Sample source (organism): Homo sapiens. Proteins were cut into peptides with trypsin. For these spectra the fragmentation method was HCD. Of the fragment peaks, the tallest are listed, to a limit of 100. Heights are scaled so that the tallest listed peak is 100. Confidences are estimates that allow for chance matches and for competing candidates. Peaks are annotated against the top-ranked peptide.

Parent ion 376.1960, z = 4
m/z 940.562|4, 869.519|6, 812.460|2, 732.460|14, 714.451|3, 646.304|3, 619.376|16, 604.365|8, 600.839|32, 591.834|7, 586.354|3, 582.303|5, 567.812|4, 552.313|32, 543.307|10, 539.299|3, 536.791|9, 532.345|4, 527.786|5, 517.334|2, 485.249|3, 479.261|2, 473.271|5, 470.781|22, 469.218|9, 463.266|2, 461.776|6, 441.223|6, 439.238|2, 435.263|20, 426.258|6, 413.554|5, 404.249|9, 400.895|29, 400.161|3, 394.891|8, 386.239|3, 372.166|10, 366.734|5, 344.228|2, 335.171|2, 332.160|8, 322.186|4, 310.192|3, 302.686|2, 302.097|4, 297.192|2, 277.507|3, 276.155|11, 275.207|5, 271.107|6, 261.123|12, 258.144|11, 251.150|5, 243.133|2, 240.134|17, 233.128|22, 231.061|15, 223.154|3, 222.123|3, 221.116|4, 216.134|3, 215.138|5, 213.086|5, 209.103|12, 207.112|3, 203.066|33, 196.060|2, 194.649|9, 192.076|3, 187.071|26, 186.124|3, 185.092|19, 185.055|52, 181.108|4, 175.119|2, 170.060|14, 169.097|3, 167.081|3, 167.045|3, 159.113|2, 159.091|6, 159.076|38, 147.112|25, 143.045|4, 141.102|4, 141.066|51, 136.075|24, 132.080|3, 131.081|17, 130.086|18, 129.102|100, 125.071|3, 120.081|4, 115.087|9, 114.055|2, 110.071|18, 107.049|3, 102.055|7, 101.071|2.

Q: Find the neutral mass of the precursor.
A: From (m/z − 1.00728) × 4 we get 1500.755 Da.

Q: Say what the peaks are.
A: 147.112 (y1 +K); 276.155 (y2 +E); 404.249 (y3 +K); 532.345 (y4 +K); 619.376 (y5 +S); 310.192 (y5 2+); 732.460 (y6 +L); 366.734 (y6 2+); 869.519 (y7 +H); 435.263 (y7 2+); 940.562 (y8 +A); 470.781 (y8 2+); 552.313 (y9 2+ +Y); 600.839 (y10 2+ +P); 400.895 (y10 3+); 439.238 (y11 3+ +D); 187.071 (b2 +AD); 302.097 (b3 +D); 129.102 (y1-H2O); 130.086 (y1-NH3); 258.144 (y2-H2O); 386.239 (y3-H2O); 714.451 (y6-H2O); 426.258 (y7-H2O 2+); 461.776 (y8-H2O 2+); 543.307 (y9-H2O 2+); 591.834 (y10-H2O 2+); 159.076 (a2); 181.108 (int. AH-CO); 185.092 (int. DP-CO); 203.066 (int. DD-CO); 209.103 (int. AH); 213.086 (int. DP); 216.134 (int. SK); 223.154 (int. HL-CO); 231.061 (int. DD); 233.128 (int. PY-CO); 251.150 (int. HL); 261.123 (int. PY); 322.186 (int. AHL); 332.160 (int. PYA); 344.228 (int. SKK); 372.166 (int. YAH); 469.218 (int. PYAH); 473.271 (int. SKKE); 485.249 (int. YAHL); 582.303 (int. PYAHL); 102.055 (imm E); 110.071 (imm H); 136.075 (imm Y)

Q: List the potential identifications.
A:
1) ADDPYAHLSKKEK (0.99)

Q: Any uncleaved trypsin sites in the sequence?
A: 2 altogether: after K10 and K11.